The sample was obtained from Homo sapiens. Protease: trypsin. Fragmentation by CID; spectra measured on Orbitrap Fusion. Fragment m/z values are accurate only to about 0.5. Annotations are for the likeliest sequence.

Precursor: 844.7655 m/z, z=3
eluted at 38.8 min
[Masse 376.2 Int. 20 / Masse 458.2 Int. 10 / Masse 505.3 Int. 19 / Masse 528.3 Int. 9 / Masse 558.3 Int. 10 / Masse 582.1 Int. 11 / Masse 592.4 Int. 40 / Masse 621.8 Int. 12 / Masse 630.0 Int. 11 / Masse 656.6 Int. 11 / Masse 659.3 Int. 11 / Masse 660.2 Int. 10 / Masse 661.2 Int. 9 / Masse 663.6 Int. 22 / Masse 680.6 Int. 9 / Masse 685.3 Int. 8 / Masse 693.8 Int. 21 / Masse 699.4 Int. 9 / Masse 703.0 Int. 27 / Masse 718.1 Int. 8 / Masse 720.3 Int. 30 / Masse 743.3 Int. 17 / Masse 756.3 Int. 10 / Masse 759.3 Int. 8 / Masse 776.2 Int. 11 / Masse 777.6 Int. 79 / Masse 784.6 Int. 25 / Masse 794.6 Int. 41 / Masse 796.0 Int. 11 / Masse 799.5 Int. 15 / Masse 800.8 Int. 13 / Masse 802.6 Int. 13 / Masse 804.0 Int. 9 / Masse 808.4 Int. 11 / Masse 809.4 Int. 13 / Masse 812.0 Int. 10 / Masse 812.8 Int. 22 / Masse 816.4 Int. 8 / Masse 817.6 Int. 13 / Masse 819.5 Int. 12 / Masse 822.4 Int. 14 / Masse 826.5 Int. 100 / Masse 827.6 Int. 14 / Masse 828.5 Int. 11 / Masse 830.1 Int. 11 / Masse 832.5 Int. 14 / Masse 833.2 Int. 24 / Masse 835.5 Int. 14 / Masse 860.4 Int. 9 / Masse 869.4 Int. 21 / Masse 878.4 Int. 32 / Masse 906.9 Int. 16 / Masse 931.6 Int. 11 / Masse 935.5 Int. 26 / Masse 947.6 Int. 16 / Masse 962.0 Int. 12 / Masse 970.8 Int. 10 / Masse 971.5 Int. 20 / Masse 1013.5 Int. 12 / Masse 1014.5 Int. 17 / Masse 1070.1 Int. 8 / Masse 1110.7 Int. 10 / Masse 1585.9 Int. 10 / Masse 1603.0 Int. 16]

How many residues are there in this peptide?
20 amino acid residues.

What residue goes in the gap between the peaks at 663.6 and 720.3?
Taking the difference yields 56.7, in agreement with glycine (G), residue mass 57.0.

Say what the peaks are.
376.2 (y1) | 505.3 (y2) | 558.3 (b3) | 592.4 (y3) | 659.3 (y17^3+) | 663.6 (y4) | 703.0 (b12-18^2+) | 720.3 (y5) | 743.3 (b5) | 777.6 (y6) | 784.6 (b13-18^2+) | 869.4 (b14-18^2+) | 878.4 (b14^2+) | 906.9 (b15^2+) | 931.6 (b7) | 935.5 (b16^2+) | 947.6 (y7) | 962.0 (b17-18^2+) | 1014.5 (b18^2+) | 1070.1 (b19-18^2+) | 1110.7 (y8) | 1585.9 (b13)

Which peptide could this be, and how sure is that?
  (tmt)-QLSGQSTSSDTTYK(ac)GGASEK(tmt), secure

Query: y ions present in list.
y1, y2, y3, y4, y5, y6, y7, y8 and y17.

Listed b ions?
b3, b5, b7, b13, b14, b15, b16 and b18.